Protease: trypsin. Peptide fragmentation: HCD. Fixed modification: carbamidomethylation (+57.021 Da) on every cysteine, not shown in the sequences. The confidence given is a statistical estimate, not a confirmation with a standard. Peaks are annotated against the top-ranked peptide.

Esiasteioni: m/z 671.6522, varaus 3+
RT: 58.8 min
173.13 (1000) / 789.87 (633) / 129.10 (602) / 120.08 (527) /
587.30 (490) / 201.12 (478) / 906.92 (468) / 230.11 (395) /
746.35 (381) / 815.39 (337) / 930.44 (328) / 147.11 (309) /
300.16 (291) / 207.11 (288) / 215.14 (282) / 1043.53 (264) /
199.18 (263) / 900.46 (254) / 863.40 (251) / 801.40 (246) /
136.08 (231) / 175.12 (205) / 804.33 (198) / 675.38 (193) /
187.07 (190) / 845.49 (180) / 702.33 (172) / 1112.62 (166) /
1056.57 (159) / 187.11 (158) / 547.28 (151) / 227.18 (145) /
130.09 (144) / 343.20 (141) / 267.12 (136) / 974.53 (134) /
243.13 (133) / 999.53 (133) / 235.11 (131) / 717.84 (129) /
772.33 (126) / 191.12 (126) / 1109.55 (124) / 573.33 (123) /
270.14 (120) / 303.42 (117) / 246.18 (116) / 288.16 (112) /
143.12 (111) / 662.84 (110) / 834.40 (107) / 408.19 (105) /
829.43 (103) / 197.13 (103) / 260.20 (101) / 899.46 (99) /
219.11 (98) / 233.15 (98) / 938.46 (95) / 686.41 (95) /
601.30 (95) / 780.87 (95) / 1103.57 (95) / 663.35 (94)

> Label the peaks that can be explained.
- 175.12: y1
- 547.28: y5
- 675.38: y6
- 845.49: y8
- 974.53: y9
- 1103.57: y10
- 717.84: y13^2
- 746.35: y14^2
- 789.87: y15^2
- 863.40: y16^2
- 906.92: y17^2
- 201.12: b2
- 288.16: b3
- 780.87: y15-H2O^2
- 270.14: b3-H2O
- 173.13: a2
- 300.16: internal EGI
- 120.08: Imm-F

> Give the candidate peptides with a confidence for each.
* SLSFSGSEDEEGIKTAAER [near certain]

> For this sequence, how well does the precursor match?
We calculate m/z 671.6518, so the error is +0.7 ppm.

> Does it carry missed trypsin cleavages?
1 missed: after K14.

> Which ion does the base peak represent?
The signal at m/z 173.13 corresponds to a2, namely the first 2 residues (SL), charge 1+, minus CO.